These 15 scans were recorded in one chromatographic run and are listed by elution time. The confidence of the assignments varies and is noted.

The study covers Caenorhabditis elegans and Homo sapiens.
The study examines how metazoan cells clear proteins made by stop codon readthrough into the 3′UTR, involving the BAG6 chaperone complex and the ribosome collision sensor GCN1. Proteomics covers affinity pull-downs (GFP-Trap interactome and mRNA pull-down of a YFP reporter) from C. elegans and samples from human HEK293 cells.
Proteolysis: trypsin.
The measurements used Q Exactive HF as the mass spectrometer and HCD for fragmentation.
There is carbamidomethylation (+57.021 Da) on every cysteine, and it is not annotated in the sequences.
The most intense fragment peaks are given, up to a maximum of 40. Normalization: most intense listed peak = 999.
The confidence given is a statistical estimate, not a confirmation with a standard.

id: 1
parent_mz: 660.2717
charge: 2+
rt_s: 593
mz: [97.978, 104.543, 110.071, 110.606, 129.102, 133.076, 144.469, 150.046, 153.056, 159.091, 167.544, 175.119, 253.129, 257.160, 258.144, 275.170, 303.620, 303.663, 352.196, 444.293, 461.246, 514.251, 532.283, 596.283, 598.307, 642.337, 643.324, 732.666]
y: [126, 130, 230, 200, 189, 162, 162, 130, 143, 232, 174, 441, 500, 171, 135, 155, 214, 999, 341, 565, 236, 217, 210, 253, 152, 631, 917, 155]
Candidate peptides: none found

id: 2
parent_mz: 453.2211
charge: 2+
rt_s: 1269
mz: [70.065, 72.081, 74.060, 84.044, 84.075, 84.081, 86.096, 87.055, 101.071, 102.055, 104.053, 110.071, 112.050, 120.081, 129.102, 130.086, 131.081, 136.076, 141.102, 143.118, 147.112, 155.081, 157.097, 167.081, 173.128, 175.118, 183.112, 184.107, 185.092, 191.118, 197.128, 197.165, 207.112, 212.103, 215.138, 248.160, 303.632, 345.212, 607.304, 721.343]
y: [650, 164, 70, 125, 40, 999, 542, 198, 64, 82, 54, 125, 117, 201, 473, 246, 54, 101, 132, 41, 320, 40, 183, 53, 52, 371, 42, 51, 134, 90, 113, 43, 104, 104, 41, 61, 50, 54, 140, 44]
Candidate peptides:
* SPNPSFEK (high)
Explained intensity: 59%
Protein: ATP-dependent RNA helicase DHX29 (DHX29, Q7Z478)
Species: Homo sapiens
Residues the ladder does not order: S1-P2, P4-E7
Peak annotations: 147.11 -> y1+, 607.30 -> y5+, 721.34 -> y6+, 185.09 -> b2+, 129.10 -> y1-H2O+, 130.09 -> y1-NH3+, 167.08 -> b2-H2O+, 157.10 -> a2+, 70.07 -> Imm-P, 84.04 -> Imm-E-H2O, 84.08 -> Imm-K-NH3, 87.06 -> Imm-N, 102.06 -> Imm-E, 120.08 -> Imm-F

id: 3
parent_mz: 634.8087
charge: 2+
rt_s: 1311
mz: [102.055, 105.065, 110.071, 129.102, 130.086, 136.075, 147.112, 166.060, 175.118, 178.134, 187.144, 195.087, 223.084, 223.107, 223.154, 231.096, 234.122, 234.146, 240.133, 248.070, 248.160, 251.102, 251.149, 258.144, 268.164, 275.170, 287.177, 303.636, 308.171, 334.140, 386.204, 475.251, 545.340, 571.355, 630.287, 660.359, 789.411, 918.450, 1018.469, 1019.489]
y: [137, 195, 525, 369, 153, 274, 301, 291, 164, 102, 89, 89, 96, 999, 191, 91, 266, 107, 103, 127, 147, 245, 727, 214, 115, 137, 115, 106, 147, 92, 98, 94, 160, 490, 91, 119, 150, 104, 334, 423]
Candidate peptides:
* LHGLDEEAEQK (high)
Explained intensity: 39%
Protein: DNA replication licensing factor MCM4 (MCM4, P33991)
Species: Homo sapiens
Residues the ladder does not order: L1-H2, L4-E7, A8-E9
Peak annotations: 147.11 -> y1+, 275.17 -> y2+, 475.25 -> y4+, 1018.47 -> y9+, 251.15 -> b2+, 308.17 -> b3+, 129.10 -> y1-H2O+, 130.09 -> y1-NH3+, 258.14 -> y2-NH3+, 386.20 -> y3-H2O+, 223.15 -> a2+, 102.06 -> Imm-E, 110.07 -> Imm-H

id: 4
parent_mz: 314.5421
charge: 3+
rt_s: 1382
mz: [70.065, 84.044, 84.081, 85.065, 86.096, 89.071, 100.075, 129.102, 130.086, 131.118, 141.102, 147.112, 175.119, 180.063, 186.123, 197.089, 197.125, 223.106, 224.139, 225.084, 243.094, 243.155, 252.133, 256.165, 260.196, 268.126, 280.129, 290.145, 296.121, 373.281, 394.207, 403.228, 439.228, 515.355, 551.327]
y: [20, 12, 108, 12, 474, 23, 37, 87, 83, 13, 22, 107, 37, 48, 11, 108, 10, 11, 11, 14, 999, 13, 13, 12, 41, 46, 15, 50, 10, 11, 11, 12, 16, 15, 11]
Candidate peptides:
* QIQKAIIK (high)
Explained intensity: 37%
Protein: Olfactory receptor 51F2 (OR51F2, Q8NH61)
Species: Homo sapiens
Residues the ladder does not order: Q1-A5
Peak annotations: 147.11 -> y1+, 260.20 -> y2+, 373.28 -> y3+, 129.10 -> y1-H2O+, 130.09 -> y1-NH3+, 224.14 -> b2-H2O+, 551.33 -> b5-H2O+, 84.04 -> Imm-Q-NH3, 84.08 -> Imm-K-NH3, 86.10 -> Imm-L/I

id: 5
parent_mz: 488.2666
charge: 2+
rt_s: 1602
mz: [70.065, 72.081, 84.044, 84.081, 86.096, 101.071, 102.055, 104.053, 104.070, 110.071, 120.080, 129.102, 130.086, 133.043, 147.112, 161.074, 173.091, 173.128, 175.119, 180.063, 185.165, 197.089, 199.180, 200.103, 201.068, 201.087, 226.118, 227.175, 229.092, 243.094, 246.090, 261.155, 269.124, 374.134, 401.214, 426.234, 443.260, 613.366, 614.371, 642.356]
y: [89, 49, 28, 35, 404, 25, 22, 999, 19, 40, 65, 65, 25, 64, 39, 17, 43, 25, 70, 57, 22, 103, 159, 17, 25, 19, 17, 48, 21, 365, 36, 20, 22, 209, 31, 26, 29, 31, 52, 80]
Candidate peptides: unidentified

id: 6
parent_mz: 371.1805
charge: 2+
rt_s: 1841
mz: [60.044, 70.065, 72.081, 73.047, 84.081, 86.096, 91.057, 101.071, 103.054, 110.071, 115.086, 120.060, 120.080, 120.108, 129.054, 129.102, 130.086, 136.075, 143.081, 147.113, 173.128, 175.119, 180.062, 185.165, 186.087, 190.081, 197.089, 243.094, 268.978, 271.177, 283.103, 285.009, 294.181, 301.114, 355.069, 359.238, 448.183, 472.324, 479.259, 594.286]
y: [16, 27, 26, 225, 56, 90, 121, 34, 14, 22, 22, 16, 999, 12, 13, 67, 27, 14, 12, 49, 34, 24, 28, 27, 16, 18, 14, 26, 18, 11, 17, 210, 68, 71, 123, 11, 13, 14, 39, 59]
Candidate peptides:
* DAGGFFK (very low)
Peak annotations: 147.11 -> y1+, 294.18 -> y2+, 301.11 -> b4+, 448.18 -> b5+, 129.10 -> y1-H2O+, 130.09 -> y1-NH3+, 283.10 -> b4-H2O+, 186.09 -> int(AGG), 84.08 -> Imm-K-NH3, 120.08 -> Imm-F

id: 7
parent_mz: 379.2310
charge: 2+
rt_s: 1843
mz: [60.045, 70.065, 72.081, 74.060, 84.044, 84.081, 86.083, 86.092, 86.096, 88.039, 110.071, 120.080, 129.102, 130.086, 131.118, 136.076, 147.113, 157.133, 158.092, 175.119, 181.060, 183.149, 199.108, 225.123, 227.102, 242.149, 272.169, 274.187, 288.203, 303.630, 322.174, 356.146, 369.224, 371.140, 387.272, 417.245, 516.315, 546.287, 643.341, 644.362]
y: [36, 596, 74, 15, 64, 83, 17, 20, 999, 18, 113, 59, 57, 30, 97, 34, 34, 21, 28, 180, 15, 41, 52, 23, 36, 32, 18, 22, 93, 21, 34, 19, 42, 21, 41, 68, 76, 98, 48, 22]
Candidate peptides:
* IAGEVLR (low)
* GLAEVLR (very low)
Different peptides fit this precursor.
Peak annotations for the first candidate: 175.12 -> y1+, 288.20 -> y2+, 387.27 -> y3+, 516.32 -> y4+, 242.15 -> b3+, 158.09 -> y1-NH3+, 157.13 -> a2+, 72.08 -> Imm-V, 84.04 -> Imm-E-H2O, 86.10 -> Imm-L/I

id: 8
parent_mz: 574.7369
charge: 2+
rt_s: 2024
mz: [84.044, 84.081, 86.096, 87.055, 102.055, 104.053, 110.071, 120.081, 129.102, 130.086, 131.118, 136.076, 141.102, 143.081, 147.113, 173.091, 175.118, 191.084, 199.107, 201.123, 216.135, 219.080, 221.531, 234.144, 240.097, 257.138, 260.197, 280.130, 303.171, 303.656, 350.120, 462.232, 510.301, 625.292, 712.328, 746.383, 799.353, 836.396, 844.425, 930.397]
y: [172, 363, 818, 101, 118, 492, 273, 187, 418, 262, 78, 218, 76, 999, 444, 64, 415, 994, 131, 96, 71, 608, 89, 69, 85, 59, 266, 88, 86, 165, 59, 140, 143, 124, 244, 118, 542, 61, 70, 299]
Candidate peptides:
* SMMSSYTADR (very high)
Explained intensity: 42%
Protein: Protein SON (SON, P18583)
Species: Homo sapiens
Residues the ladder does not order: S1-M2, T7-D9
Peak annotations: 175.12 -> y1+, 462.23 -> y4+, 625.29 -> y5+, 712.33 -> y6+, 799.35 -> y7+, 930.40 -> y8+, 219.08 -> b2+, 350.12 -> b3+, 191.08 -> a2+, 173.09 -> int(TA), 104.05 -> Imm-M, 136.08 -> Imm-Y

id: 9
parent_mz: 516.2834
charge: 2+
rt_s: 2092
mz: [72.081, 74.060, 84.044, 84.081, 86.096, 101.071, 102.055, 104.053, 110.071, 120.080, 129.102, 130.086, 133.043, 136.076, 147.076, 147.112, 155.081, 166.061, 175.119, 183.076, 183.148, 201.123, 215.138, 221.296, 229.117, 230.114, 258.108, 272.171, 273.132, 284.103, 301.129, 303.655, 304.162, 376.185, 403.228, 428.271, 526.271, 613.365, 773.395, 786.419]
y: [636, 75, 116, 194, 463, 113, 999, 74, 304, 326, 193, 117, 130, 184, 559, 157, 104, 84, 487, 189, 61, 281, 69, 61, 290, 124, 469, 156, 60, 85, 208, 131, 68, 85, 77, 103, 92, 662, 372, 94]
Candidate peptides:
* VEFIDRPR (very high)
Explained intensity: 46%
Protein: BTB/POZ domain-containing protein 2 (BTBD2, Q9BX70)
Species: Homo sapiens
Residues the ladder does not order: V1-E2, I4-D5
Peak annotations: 175.12 -> y1+, 272.17 -> y2+, 428.27 -> y3+, 229.12 -> b2+, 376.19 -> b3+, 526.27 -> y4-NH3+, 786.42 -> y6-NH3+, 201.12 -> a2+, 72.08 -> Imm-V, 84.04 -> Imm-E-H2O, 86.10 -> Imm-L/I, 102.06 -> Imm-E, 120.08 -> Imm-F

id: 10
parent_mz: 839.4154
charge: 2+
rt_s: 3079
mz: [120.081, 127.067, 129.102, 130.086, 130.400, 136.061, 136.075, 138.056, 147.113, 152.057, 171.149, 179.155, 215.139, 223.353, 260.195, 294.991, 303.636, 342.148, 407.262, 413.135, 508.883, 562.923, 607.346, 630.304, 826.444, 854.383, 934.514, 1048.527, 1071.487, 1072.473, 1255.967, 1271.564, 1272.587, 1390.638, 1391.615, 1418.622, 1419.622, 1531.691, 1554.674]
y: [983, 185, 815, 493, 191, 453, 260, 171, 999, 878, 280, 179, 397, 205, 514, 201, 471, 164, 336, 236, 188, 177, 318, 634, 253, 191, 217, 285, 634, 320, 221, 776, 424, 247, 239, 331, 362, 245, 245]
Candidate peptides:
* VVCRDPTQDAEFLK (high)
Explained intensity: 56%
Protein: Paraneoplastic antigen-like protein 8A (PNMA8A, Q86V59)
Species: Homo sapiens
Residues the ladder does not order: V1-D5, P6-D9, A10-E11
Peak annotations: 147.11 -> y1+, 260.20 -> y2+, 407.26 -> y3+, 607.35 -> y5+, 1048.53 -> y9+, 630.30 -> b5+, 1071.49 -> b9+, 1271.56 -> b11+, 1418.62 -> b12+, 1531.69 -> b13+, 129.10 -> y1-H2O+, 130.09 -> y1-NH3+, 171.15 -> a2+, 1390.64 -> a12+, 120.08 -> Imm-F, 1419.62 -> b12+ isotope

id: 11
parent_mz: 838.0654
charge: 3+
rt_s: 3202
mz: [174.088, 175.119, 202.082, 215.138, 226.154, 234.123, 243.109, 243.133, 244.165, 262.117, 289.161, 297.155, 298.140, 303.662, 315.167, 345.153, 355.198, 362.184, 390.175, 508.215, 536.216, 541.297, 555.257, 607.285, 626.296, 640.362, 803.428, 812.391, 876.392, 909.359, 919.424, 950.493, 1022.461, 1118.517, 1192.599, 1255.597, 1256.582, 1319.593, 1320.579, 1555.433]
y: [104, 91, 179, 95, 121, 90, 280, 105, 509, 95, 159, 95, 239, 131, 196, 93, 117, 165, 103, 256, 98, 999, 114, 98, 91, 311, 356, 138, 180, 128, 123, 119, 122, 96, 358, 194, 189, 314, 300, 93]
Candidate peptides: unassigned

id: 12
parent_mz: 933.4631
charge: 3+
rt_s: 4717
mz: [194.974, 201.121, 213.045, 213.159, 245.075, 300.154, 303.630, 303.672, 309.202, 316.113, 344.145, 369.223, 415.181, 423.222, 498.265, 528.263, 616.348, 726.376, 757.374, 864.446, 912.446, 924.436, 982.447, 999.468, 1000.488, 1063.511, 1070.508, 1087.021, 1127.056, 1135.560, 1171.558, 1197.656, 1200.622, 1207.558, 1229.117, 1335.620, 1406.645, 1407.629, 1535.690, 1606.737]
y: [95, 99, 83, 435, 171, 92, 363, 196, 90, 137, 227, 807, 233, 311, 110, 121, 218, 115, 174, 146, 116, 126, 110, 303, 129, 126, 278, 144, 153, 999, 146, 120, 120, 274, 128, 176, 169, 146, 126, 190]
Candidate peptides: unidentified

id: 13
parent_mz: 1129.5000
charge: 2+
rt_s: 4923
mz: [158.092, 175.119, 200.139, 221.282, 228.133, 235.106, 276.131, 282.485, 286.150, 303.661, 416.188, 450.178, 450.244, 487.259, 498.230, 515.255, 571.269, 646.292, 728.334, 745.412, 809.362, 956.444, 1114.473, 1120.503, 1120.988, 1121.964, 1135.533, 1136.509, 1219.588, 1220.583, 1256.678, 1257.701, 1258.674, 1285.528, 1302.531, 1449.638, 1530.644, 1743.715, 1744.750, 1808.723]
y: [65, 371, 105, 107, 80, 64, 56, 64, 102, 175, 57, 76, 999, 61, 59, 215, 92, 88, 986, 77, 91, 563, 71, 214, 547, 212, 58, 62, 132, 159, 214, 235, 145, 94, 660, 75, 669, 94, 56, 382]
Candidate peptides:
* RSAAEMYGSSFDLDYDFQR (high)
Explained intensity: 75%
Protein: Isoform C1 of Heterogeneous nuclear ribonucleoproteins C1/C2 (HNRNPC, P07910-2)
Species: Homo sapiens
Residues the ladder does not order: R1-E5, G8-D12, L13-D14, Y15-D16, F17-Q18
Peak annotations: 175.12 -> y1+, 450.24 -> y3+, 728.33 -> y5+, 956.44 -> y7+, 1449.64 -> y12+, 1743.72 -> y14+, 515.26 -> b5+, 646.29 -> b6+, 809.36 -> b7+, 1302.53 -> b12+, 1530.64 -> b14+, 1808.72 -> b16+, 158.09 -> y1-NH3+, 286.15 -> y2-NH3+, 498.23 -> b5-NH3+, 1285.53 -> b12-NH3+, 487.26 -> a5+, 1120.50 -> p-H2O++, 1120.99 -> p-NH3++, 235.11 -> int(SF), 276.13 -> int(FQ)

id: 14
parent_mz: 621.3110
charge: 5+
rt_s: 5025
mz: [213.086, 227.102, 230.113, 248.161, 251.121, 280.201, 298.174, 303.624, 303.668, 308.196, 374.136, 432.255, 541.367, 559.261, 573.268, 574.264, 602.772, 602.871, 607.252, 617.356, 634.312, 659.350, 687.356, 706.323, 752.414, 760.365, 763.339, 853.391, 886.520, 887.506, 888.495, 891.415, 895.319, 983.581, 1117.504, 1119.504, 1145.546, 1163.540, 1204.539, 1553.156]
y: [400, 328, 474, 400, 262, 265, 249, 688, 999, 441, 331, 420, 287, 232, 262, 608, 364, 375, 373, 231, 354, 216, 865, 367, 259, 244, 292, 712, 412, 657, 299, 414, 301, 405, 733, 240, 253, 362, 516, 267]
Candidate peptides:
* AHLDHIPDYTPPLLTTISPEQESDERK (high)
Explained intensity: 39%
Protein: CLK4-associating serine/arginine rich protein (CLASRP, Q8N2M8)
Species: Homo sapiens
Residues the ladder does not order: A1-H5, P7-T10, P11-L14, T15-I17, P19-E20, Q21-E22, S23-D24, E25-K27
Peak annotations: 432.26 -> y3+, 634.31 -> y5+, 891.42 -> y7+, 1117.50 -> y9+, 559.26 -> y9++, 1204.54 -> y10+, 602.77 -> y10++, 760.37 -> y13++, 574.26 -> b5+, 687.36 -> b6+, 1163.54 -> b10+, 1145.55 -> b10-H2O+, 573.27 -> b10-H2O++, 298.17 -> int(ISP), 308.20 -> int(PPL)

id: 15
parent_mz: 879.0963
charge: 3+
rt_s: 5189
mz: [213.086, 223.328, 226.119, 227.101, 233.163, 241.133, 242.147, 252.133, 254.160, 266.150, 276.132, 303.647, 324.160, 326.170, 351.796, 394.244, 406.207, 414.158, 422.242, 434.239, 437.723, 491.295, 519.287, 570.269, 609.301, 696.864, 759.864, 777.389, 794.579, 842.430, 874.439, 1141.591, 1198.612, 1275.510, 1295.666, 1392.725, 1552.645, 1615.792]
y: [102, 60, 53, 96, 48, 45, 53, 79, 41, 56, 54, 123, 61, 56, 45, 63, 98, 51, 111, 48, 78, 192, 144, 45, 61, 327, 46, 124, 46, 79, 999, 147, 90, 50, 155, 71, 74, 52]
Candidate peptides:
* ETIQGTGSWGPEPPGPGIPPAYSSPR (high)
Explained intensity: 67%
Protein: Sentrin-specific protease 3 (SENP3, Q9H4L4)
Species: Homo sapiens
Residues the ladder does not order: E1-E12, P16-I18, P20-A21, Y22-R26
Peak annotations: 609.30 -> y5+, 777.39 -> y7+, 874.44 -> y8+, 437.72 -> y8++, 1141.59 -> y11+, 1198.61 -> y12+, 1295.67 -> y13+, 1392.73 -> y14+, 696.86 -> y14++, 254.16 -> y2-H2O+, 213.09 -> b2-H2O+, 326.17 -> b3-H2O+, 227.10 -> int(PE), 242.15 -> int(IQ), 252.13 -> int(PPG), 266.15 -> int(PPA), 406.21 -> int(PPGPG), 519.29 -> int(PPGPGI)